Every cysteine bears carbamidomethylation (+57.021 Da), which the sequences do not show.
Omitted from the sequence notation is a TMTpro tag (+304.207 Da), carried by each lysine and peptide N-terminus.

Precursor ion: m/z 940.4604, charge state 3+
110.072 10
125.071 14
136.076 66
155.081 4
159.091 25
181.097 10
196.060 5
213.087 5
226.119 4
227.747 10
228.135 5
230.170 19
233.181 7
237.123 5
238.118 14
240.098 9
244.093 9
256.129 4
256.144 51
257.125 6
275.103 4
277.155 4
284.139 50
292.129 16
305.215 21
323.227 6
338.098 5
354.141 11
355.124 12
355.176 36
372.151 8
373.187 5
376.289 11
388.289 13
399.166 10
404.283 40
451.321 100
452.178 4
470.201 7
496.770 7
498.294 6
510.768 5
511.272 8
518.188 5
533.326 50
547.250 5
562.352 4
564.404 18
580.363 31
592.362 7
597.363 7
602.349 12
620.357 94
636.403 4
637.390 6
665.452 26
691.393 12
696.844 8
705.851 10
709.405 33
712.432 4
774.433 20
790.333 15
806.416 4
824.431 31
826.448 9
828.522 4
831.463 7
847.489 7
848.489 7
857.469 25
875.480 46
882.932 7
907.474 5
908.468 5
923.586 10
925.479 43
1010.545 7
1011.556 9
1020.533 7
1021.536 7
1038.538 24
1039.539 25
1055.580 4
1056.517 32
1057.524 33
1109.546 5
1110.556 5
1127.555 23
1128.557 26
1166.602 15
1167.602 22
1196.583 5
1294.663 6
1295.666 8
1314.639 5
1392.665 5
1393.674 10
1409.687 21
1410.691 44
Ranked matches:
* VESPGTYQQDPWAMTDEEK [99%]
Precursor mass error: -0.8 ppm; Cleavages seen: 16 of 18; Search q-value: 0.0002; Source protein: AH receptor-interacting protein (AIP, O00170); Protein positions: 157-175; Measured neutral mass: 2818.359 Da; Order taken from the database: P4-G5, P11-W12
Assigned peaks: y1 at 451.321, b3 at 620.357, Imm-Y at 136.076, int. PW-CO at 256.144, int. PW at 284.139, b2 at 533.326, b6 at 875.480, y9 at 1410.691, y5 at 925.479, b1 at 404.283, int. PWA at 355.176, y3 at 709.405, y6 iso1 at 1057.524, y6 at 1056.517, y2 at 580.363, y4 at 824.431, y7 iso1 at 1128.557, Imm-W at 159.091, b6-H2O at 857.469, b7 iso1 at 1039.539, b7 at 1038.538, y7 at 1127.555, cleaved tag at 305.215, b10 at 1409.687, b5 at 774.433, int. YQ at 292.129, b8 at 1166.602, int. PGT-H2O at 238.118, b3-H2O at 602.349, y3-H2O at 691.393, a1 at 376.289, int. DPW at 399.166, y9-NH3 at 1393.674, y9^2 at 705.851, int. QD at 244.093, int. QQD at 372.151, b9 iso1 at 1295.666, y9-H2O^2 at 696.844, b7-H2O iso1 at 1021.536, a3 at 592.362, a6 iso1 at 848.489, b7-H2O at 1020.533, int. DPWA at 470.201, a7 at 1010.545, a6 at 847.489, b9 at 1294.663, int. QQ at 257.125, b10-NH3 at 1392.665, int. PGTYQ at 547.250, int. DP at 213.087, y7-H2O iso1 at 1110.556, y7-H2O at 1109.546, y5-H2O at 907.474, int. PG at 155.081, int. PGT at 256.129, y2-H2O at 562.352, y4-H2O at 806.416

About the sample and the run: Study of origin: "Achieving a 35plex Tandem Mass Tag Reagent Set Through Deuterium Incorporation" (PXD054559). organism=Homo sapiens. The study extends TMTpro isobaric tagging to a 35-plex set by adding deuterium-containing reporter variants, normalising non-deuterated and deuterated channels as separate sub-plexes joined by a bridge channel. The approach was applied to compare protein expression between human cell lines and to a cysteine chemoproteomics experiment for compounds binding Pin1 cysteine-113. The sample was digested using trypsin. The fragmentation method was HCD.